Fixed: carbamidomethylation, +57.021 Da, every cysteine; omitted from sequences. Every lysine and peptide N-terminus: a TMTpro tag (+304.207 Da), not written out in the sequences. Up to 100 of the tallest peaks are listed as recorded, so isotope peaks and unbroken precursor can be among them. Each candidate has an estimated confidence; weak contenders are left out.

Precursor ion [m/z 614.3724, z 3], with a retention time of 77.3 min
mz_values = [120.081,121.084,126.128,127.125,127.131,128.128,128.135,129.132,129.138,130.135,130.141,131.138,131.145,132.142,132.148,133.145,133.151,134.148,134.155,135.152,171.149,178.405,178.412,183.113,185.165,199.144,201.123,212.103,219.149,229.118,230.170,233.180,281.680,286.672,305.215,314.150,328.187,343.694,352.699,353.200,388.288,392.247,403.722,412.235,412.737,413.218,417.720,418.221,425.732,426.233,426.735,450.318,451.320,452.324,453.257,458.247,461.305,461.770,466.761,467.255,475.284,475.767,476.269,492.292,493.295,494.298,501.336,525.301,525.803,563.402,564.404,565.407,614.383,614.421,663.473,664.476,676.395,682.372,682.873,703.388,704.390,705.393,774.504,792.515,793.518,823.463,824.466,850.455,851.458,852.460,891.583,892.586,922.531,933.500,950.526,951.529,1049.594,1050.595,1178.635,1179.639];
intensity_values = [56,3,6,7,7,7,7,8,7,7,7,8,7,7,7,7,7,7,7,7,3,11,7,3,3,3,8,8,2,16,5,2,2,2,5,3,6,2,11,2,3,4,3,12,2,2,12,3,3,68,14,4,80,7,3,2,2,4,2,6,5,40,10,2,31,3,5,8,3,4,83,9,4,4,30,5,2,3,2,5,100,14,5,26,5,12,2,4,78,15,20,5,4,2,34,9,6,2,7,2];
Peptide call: STPNFVVEVIK - 99%
Mods: only the fixed ones
Elemental formula: C73[13C]14H143N15[15N]4O23
Monoisotopic mass: 1840.0955 Da
Error: -0.1 ppm
Share of listed intensity explained: 74%
Cleavages seen: 9 of 10
Taxon: Homo sapiens
Measured neutral mass: 1840.095 Da
Termini: one end was not made by the enzyme
Annotated peaks: 120.08 imm F, 121.08 imm F iso1, 126.13 reporter, 127.13 reporter, 127.13 reporter, 128.13 reporter, 128.14 reporter, 129.13 reporter, 129.14 reporter, 130.14 reporter, 130.14 reporter, 131.14 reporter, 131.15 reporter, 132.14 reporter, 132.15 reporter, 133.15 reporter, 133.15 reporter, 134.15 reporter, 134.16 reporter, 135.15 reporter, 171.15 int(VV-CO), 199.14 int(VV), 201.12 int(VE-CO), 212.10 int(PN), 229.12 int(VE), 305.22 cleaved tag, 328.19 int(VVE), 392.25 b(1), 451.32 y(1), 452.32 y(1) iso1, 475.28 b(2)-H2O, 493.30 b(2), 494.30 b(2) iso1, 564.40 y(2), 565.41 y(2) iso1, 663.47 y(3), 664.48 y(3) iso1, 676.40 a(4), 704.39 b(4), 705.39 b(4) iso1, 774.50 y(4)-H2O, 792.52 y(4), 793.52 y(4) iso1, 823.46 a(5), 824.47 a(5) iso1, 851.46 b(5), 852.46 b(5) iso1, 891.58 y(5), 892.59 y(5) iso1, 922.53 a(6), 933.50 b(6)-NH3, 950.53 b(6), 951.53 b(6) iso1, 1049.59 b(7), 1050.60 b(7) iso1, 1178.64 b(8), 1179.64 b(8) iso1

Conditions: Species of origin: Homo sapiens. Conditions of this sample: strain: HCT116; material: cell lysate; extract: soluble fraction after 48-58 °C heat gradient; multiplexed treatments: water control, O-acetyl-ADP-ribose, ADP-ribose, nicotinamide, NAD, AMP (1 mM each). Proteins were proteolysed with trypsin. Instrument used: Orbitrap Fusion Lumos. Fragmentation used: HCD.